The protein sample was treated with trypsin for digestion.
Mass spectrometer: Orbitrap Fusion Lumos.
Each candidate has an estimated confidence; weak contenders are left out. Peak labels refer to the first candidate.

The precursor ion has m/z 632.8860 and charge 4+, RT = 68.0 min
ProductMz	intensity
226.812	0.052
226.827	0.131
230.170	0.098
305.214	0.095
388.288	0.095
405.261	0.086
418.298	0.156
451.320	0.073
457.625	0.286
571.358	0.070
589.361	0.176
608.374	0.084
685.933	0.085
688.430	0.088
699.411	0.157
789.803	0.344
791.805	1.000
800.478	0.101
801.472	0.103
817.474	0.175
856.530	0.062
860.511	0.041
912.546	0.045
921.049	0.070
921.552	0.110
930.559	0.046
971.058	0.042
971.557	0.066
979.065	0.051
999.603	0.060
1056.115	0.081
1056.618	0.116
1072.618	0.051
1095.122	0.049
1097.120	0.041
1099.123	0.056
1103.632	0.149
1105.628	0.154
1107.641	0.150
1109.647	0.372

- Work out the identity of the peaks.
  y1 +K[TMTpro] at 451.320, y4²⁺ +TTR at 405.261, y6²⁺ +K[TMTpro]E at 685.933, y6³⁺ at 457.625, y9²⁺ +LLD at 856.530, y9³⁺ at 571.358, y10²⁺ +E at 921.049, y13²⁺ +NGV at 1056.115, b1 +[TMTpro]-L at 418.298, b3 +NG at 589.361, b4 +V at 688.430, b5 +E at 817.474, b6 +L at 930.559, b10²⁺ at 860.511, b6-H2O at 912.546, whole tag at 305.214, y10²⁺ M+1 at 921.552, y13²⁺ M+1 at 1056.618

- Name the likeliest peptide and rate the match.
  [TMTpro]-LNGVELLDK[TMTpro]ETTRK[TMTpro]
Reliability: confident
Runners-up: none

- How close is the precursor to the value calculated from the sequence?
  The calculated value is m/z 632.8862, and the resulting error is -0.2 ppm.

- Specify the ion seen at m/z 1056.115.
  That's y13²⁺ at m/z 1056.115, in other words the last 13 residues (NGVELLDKETTRK), charge 2+.

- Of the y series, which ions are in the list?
  y1, y4, y6, y9, y10 and y13.

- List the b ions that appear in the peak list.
  b1, b3, b4, b5, b6 and b10.